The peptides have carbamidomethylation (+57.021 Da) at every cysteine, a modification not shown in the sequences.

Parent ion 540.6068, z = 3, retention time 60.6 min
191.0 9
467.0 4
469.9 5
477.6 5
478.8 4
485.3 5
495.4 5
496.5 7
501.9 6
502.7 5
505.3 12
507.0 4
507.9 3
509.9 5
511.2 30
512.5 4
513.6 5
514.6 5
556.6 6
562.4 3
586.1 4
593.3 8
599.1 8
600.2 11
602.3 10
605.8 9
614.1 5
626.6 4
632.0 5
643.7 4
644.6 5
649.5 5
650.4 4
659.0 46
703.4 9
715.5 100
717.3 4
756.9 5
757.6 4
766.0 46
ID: DRVNDSECKVIITA
Confidence in the match: 99%
Mods: only the fixed ones | Error: +0.1 ppm | Share of listed intensity explained: 64% | Bond coverage: 7 of 13 | Neutral mass: 1618.799 Da | Order taken from the database: D1-N4, S6-C8, K9-V10
Assigned peaks:
* 715.5 = b12^2
* 659.0 = b11^2
* 766.0 = b13^2
* 511.2 = y9^2 or b13^3
* 600.2 = b5
* 602.3 = b10^2
* 191.0 = y2
* 593.3 = b10-18^2
* 485.3 = b4
* 644.6 = y6

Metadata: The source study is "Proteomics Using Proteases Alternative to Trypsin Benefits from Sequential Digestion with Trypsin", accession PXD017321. The material is from Schizosaccharomyces pombe OY26. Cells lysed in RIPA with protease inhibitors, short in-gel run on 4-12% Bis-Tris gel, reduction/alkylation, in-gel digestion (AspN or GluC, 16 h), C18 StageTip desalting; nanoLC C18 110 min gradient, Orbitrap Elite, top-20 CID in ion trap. Enzyme: Asp-N. The peptide ions were fragmented by CID; the mass spectrometer was LTQ Orbitrap Elite. Fragments were measured at unit resolution, so match them within 0.5 m/z.